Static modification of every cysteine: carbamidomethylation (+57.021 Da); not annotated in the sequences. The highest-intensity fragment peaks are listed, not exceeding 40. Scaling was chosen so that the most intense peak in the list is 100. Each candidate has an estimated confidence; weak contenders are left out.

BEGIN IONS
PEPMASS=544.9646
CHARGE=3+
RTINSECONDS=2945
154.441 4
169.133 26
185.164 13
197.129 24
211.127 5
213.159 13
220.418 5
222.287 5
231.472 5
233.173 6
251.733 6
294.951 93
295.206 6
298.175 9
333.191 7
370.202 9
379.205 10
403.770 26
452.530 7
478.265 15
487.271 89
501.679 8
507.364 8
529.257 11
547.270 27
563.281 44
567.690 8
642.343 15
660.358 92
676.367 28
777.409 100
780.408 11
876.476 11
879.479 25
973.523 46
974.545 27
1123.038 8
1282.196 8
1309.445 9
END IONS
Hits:
1. TKDTTLPVTLTEWK, 99%
Theoretical neutral mass: 1631.8770 Da | Intensity explained: 65% | From protein: DENN domain-containing protein 2C (DENND2C, Q68D51) | Residues: 379-392 | Species: Homo sapiens | Order taken from the database: T1-T5, T11-E12, W13-K14
Peaks accounted for: internal PV-CO = 169.133, internal PV = 197.129, internal PVT = 298.175, y2 = 333.191, b7-H2O²⁺ = 370.202, b7²⁺ = 379.205, y8-H2O²⁺ = 478.265, y8²⁺ = 487.271, b5-H2O = 529.257, b5 = 547.270, y4 = 563.281, b6-H2O = 642.343, b6 = 660.358, y5 = 676.367, y6 = 777.409, y7 = 876.476, y8 = 973.523

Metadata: The sample was prepared from Homo sapiens. Fragmentation mode: HCD.